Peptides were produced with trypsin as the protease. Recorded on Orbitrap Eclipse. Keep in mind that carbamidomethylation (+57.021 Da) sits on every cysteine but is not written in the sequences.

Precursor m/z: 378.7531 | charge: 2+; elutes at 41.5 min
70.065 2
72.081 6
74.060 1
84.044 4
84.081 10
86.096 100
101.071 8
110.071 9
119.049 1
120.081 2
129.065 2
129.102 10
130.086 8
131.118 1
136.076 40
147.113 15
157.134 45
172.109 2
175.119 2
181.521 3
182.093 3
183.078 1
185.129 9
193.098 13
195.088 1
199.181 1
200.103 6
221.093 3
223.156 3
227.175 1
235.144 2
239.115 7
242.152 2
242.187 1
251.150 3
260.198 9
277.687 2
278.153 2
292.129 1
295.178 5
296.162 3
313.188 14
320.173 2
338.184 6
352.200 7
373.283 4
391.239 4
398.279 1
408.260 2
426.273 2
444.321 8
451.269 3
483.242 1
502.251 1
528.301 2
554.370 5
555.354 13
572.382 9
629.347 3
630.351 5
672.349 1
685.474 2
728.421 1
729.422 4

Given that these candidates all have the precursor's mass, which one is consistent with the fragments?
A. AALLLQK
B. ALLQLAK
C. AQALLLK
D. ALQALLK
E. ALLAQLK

Selected: D, ALQALLK. In terms of matched b and y ions, the counts are 2 for A, 5 for B, 5 for C, 8 for D and 5 for E.

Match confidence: 0.99
Explained peaks: [(147.113, "y1 +K"), (260.198, "y2 +L"), (373.283, "y3 +L"), (444.321, "y4 +A"), (572.382, "y5 +Q"), (685.474, "y6 +L"), (185.129, "b2 +AL"), (313.188, "b3 +Q"), (129.102, "y1-H2O"), (130.086, "y1-NH3"), (242.187, "y2-H2O"), (555.354, "y5-NH3"), (295.178, "b3-H2O"), (296.162, "b3-NH3"), (157.134, "a2"), (172.109, "int QA-CO"), (199.181, "int LL-CO"), (200.103, "int QA"), (227.175, "int LL"), (242.152, "int LQ"), (426.273, "int LQAL"), (84.044, "Q-NH3 immonium"), (84.081, "K-NH3 immonium"), (86.096, "L/I immonium"), (101.071, "Q immonium")]